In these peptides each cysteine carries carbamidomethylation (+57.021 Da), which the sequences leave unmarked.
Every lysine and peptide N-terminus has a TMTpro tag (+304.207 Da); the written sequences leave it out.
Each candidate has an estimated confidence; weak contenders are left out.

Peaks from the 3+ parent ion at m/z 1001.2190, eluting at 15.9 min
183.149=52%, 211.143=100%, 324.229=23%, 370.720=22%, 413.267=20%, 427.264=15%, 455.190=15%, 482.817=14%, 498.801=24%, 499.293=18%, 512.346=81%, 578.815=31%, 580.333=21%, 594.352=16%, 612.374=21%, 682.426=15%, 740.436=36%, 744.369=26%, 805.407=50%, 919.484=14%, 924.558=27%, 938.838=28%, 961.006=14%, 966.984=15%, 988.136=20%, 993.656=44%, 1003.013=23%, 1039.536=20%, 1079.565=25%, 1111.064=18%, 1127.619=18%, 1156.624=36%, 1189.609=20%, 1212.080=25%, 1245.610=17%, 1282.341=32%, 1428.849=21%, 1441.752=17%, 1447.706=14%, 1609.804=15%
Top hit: GHLQIAACPNQDPLQGTTGLIPLLGI
Estimated probability: 90%
Modifications: only the fixed ones
Chemical formula: C127[13C]7H222N34[15N]2O39S
Theoretical neutral mass: 3000.6391 Da
Precursor error: -1.3 ppm
Explained intensity: 32%
Backbone bonds with an ion: 8 of 25
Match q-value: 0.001
Observed mass: 3000.635 Da
Specificity: one end was not made by the enzyme
Peaks accounted for: 512.346 y5, 499.293 b2, 612.374 b3, 740.436 b4, 370.720 b4^2, 427.264 b5^2, 924.558 b6, 1609.804 b12, 805.407 b12^2, 1003.013 b16^2, 324.229 internal-LIP, 455.190 internal-PNQD

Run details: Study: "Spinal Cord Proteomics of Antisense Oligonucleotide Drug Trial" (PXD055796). The material is from Homo sapiens. Proteolytic enzyme: trypsin. Spectra were acquired by HCD fragmentation; the instrument was Orbitrap Astral.